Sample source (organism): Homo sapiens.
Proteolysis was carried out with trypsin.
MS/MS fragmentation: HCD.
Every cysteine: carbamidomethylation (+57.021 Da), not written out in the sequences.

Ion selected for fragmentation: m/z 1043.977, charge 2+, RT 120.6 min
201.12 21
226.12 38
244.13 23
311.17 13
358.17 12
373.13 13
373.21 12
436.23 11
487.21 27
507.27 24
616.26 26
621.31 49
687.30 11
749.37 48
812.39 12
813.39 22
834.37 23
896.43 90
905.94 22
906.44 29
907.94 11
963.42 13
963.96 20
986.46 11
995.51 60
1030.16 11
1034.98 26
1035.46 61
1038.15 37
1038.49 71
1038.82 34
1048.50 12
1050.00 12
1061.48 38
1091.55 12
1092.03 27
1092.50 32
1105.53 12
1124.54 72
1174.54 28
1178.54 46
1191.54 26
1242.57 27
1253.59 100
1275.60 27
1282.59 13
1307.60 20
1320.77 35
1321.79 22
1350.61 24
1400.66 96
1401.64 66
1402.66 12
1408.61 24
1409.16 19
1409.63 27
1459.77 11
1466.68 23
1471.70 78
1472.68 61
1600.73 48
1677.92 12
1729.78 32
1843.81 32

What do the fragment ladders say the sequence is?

With a charge of 2+, the precursor at m/z 1043.977 amounts to 2085.939 Da as a neutral molecule.

Beginning at water plus a proton (19.018), read the y ions from the C-terminus:
y ion 436.23: +417.21 = a gap that this step does not resolve
y ion 507.27: +71.04 = A
y ion 621.31: +114.04 = N
y ion 749.37: +128.06 = Q
y ion 896.43: +147.06 = F
y ion 995.51: +99.08 = V
y ion 1124.54: +129.03 = E
y ion 1253.59: +129.05 = E
y ion 1400.66: +147.07 = F
y ion 1471.70: +71.04 = A
y ion 1600.73: +129.03 = perhaps E
y ion 1729.78: +129.05 = E
y ion 1843.81: +114.03 = N
Last y -> MH+ (whole peptide): 243.14 = a gap that could be D + K, or R + S

From the N-terminus, the b series, with one proton (1.007) as its origin:
b2 244.13: +243.12 = a gap that could be D + K, or R + S
b3 358.17: +114.04 = N
b4 487.21: +129.04 = E
b5 616.26: +129.05 = perhaps E
b6 687.30: +71.04 = A
b7 834.37: +147.07 = F
b8 963.42: +129.05 = E
b10 1191.54: +228.12 = a gap that could be D + L/I, or E + V

Reading, N- to C-terminus: [gap 243.12]NE[gap 129.05]AFEEVFQNA[gap 417.21] (unresolved stretches are given as masses).

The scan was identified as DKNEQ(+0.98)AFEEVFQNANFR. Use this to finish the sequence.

The gap of 243.12 is DK, calculated 243.122.
The gap of 129.05 is Q(+0.98), calculated 129.043.
The gap of 417.21 is NFR, calculated 417.212.
Total: 2085.939 Da calculated, 2085.939 Da from the precursor.

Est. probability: 0.99
Annotated peaks:
y10	1253.59
y11	1400.66
y7	896.43
y12	1471.70
y9	1124.54
p-NH3²⁺	1035.46
y8	995.51
y5	621.31
y6	749.37
y13	1600.73
b2-H2O	226.12
y14	1729.78
y15	1843.81
b4	487.21
b5	616.26
b10	1191.54
p-H2O²⁺	1034.98
y4	507.27
b2	244.13
b7	834.37
int(NEQ(+0.98))	373.13
b8	963.42
b3	358.17
y3	436.23
b6	687.30
y16²⁺	986.46